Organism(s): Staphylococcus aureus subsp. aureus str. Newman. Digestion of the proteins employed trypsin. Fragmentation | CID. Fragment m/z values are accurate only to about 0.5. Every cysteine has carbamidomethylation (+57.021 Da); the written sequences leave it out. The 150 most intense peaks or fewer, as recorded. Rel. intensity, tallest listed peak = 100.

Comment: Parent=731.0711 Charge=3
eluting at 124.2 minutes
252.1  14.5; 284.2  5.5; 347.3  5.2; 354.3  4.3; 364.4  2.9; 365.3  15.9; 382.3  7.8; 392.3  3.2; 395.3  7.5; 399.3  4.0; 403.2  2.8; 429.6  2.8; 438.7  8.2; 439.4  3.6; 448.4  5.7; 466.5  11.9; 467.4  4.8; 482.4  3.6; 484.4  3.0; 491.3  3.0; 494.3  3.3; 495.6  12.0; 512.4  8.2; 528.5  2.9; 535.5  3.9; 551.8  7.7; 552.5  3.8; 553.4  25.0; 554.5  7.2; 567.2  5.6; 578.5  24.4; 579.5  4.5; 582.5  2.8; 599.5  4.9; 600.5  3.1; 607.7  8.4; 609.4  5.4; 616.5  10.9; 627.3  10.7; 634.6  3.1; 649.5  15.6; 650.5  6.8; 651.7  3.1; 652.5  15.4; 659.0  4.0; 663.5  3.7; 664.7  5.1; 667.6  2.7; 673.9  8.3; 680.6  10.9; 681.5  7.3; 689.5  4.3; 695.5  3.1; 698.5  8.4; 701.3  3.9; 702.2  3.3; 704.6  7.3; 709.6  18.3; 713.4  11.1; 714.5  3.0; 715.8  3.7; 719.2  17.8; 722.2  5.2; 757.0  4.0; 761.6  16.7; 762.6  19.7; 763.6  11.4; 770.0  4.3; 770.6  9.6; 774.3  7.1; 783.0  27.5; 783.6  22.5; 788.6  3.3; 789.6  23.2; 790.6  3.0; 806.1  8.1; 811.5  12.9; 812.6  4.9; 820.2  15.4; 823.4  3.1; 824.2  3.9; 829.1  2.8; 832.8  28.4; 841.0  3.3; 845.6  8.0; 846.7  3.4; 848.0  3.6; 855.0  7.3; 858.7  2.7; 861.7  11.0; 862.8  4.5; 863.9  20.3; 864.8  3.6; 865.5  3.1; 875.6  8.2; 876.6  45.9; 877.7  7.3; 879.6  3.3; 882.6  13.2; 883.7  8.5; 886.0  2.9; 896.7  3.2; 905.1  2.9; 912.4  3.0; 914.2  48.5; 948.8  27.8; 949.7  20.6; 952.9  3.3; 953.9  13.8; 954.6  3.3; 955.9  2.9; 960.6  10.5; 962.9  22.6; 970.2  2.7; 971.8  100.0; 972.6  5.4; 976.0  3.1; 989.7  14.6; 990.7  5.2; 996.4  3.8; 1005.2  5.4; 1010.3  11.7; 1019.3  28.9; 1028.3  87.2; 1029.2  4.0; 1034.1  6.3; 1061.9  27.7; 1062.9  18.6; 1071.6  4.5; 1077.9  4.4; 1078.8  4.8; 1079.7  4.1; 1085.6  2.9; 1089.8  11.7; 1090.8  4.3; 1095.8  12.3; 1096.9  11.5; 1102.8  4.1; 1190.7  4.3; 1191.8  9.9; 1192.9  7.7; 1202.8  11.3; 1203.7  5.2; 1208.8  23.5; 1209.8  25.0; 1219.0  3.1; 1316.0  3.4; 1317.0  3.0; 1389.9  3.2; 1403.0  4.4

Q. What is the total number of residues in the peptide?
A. Its length is 19 residues.

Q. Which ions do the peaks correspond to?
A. 466.5 is y4 | 553.4 is y5 +S | 652.5 is y6 +V | 789.6 is y7 +H | 876.6 is y8 +S | 989.7 is y9 +L | 495.6 is y9^2+ | 1102.8 is y10 +L | 616.5 is y11^2+ +E | 673.9 is y12^2+ +D | 709.6 is y13^2+ +A | 783.0 is y14^2+ +F | 832.8 is y15^2+ +V | 914.2 is y16^2+ +Y | 971.8 is y17^2+ +D | 1028.3 is y18^2+ +I | 365.3 is b3 +K[Label:13C(6)15N(2)]ID | 528.5 is b4 +Y | 627.3 is b5 +V | 845.6 is b7 +FA | 960.6 is b8 +D | 1202.8 is b10 +EL | 770.6 is b13^2+ +LSH | 820.2 is b14^2+ +V | 863.9 is b15^2+ +S | 649.5 is b11-H2O^2+ | 761.6 is b13-H2O^2+ | 1010.3 is b18-H2O^2+ | 962.9 is b17^2+ or y17-H2O^2+ | 1019.3 is b18^2+ or y18-H2O^2+ | 467.4 is y4 isotope | 554.5 is y5 isotope | 790.6 is y7 isotope | 846.7 is b7 isotope | 877.7 is y8 isotope | 990.7 is y9 isotope | 1203.7 is b10 isotope

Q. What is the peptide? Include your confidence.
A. K[Label:13C(6)15N(2)]IDYVFADELLSHVSPTIK[Label:13C(6)15N(2)]
Estimated probability: 99%